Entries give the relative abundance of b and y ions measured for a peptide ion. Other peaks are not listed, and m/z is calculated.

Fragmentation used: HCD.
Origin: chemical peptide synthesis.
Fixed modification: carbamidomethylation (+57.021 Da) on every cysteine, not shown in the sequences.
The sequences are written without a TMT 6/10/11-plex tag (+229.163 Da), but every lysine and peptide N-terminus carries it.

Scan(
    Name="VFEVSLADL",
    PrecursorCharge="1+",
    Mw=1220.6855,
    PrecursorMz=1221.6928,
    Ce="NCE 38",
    peaks=[
    (329.239, 57, "b1"),
    (476.307, 35, "b2"),
    (605.350, 100, "b3"),
    (704.418, 29, "b4"),
    (791.450, 31, "b5"),
    (904.534, 5, "b6"),
    (975.571, 2, "b7"),
    (1090.598, 4, "b8")
]
)

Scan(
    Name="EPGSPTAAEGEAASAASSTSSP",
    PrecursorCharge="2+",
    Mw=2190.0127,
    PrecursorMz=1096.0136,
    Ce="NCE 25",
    peaks=[
    (116.071, 10, "y1"),
    (359.213, 100, "b1"),
    (600.319, 57, "b4"),
    (869.457, 48, "b7"),
    (940.494, 62, "b8"),
    (1069.536, 68, "b9"),
    (1255.600, 50, "b11"),
    (1326.637, 57, "b12"),
    (1397.675, 73, "b13"),
    (1484.707, 20, "b14"),
    (1555.744, 48, "b15"),
    (1626.781, 37, "b16"),
    (1713.813, 15, "b17")
]
)

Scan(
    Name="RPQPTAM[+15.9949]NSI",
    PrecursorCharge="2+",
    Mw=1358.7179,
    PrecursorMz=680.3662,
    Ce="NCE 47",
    peaks=[
    (132.102, 33, "y1"),
    (219.134, 42, "y2"),
    (333.177, 2, "y3"),
    (386.271, 73, "b1"),
    (405.245, 100, "b5++"),
    (440.764, 88, "b6++"),
    (483.324, 28, "b2"),
    (514.281, 10, "b7++"),
    (571.303, 3, "b8++"),
    (611.383, 22, "b3"),
    (708.435, 1, "b4"),
    (809.483, 18, "b5"),
    (880.520, 21, "b6"),
    (1141.599, 4, "b8")
]
)

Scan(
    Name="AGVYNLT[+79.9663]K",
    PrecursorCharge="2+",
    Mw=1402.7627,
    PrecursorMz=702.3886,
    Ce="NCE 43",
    peaks=[
    (301.207, 60, "b1"),
    (358.229, 100, "b2"),
    (376.276, 89, "y1"),
    (457.297, 87, "b3"),
    (620.361, 35, "b4"),
    (734.403, 57, "b5"),
    (847.488, 9, "b6")
]
)

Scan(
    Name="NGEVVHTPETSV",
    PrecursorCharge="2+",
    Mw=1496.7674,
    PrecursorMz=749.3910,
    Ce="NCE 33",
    peaks=[
    (205.118, 5, "y2"),
    (306.166, 13, "y3"),
    (344.213, 5, "b1"),
    (401.235, 1, "b2"),
    (433.240, 47, "b6++"),
    (435.209, 3, "y4"),
    (483.764, 61, "b7++"),
    (530.277, 26, "b3"),
    (532.261, 91, "y5"),
    (596.812, 32, "b9++"),
    (629.346, 62, "b4"),
    (633.309, 24, "y6"),
    (647.335, 18, "b10++"),
    (690.852, 14, "b11++"),
    (728.414, 100, "b5"),
    (770.368, 9, "y7"),
    (865.473, 73, "b6"),
    (869.436, 1, "y8"),
    (966.521, 70, "b7")
]
)

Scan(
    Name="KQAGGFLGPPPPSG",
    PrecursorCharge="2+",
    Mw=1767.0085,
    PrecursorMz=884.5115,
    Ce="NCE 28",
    peaks=[
    (260.124, 7, "y3"),
    (357.177, 41, "y4"),
    (454.230, 63, "y5"),
    (551.282, 57, "y6"),
    (580.863, 8, "b7++"),
    (587.428, 4, "b1"),
    (608.304, 13, "y7"),
    (609.374, 100, "b8++"),
    (657.900, 63, "b9++"),
    (706.427, 10, "b10++"),
    (715.487, 2, "b2"),
    (721.388, 2, "y8"),
    (754.953, 1, "b11++"),
    (786.524, 3, "b3"),
    (843.545, 2, "b4"),
    (846.995, 5, "b13++"),
    (900.567, 4, "b5"),
    (1047.635, 9, "b6"),
    (1160.719, 15, "b7"),
    (1217.741, 36, "b8"),
    (1314.793, 8, "b9")
]
)

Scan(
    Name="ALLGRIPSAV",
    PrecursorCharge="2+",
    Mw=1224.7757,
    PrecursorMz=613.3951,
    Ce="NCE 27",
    peaks=[
    (301.207, 67, "b1"),
    (370.753, 41, "b5++"),
    (373.208, 100, "y4"),
    (414.291, 55, "b2"),
    (427.295, 70, "b6++"),
    (475.821, 17, "b7++"),
    (486.292, 22, "y5"),
    (519.337, 38, "b8++"),
    (527.375, 59, "b3"),
    (554.856, 92, "b9++"),
    (699.415, 60, "y7"),
    (740.498, 16, "b5"),
    (812.499, 59, "y8"),
    (853.582, 28, "b6"),
    (925.583, 65, "y9")
]
)

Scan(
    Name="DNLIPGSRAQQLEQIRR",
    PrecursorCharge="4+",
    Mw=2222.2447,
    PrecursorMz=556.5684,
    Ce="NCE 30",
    peaks=[
    (175.119, 29, "y1"),
    (286.685, 22, "y4++"),
    (345.197, 9, "b1"),
    (459.240, 36, "b2"),
    (513.622, 51, "y13+++"),
    (541.811, 7, "b8++"),
    (551.317, 4, "y14+++"),
    (571.325, 11, "y9++"),
    (572.324, 100, "b3"),
    (627.026, 9, "y16+++"),
    (641.359, 2, "b10++"),
    (683.718, 16, "b16+++"),
    (685.408, 16, "b4"),
    (705.389, 7, "b11++"),
    (761.931, 42, "b12++"),
    (769.929, 56, "y13++"),
    (826.471, 11, "y14++")
]
)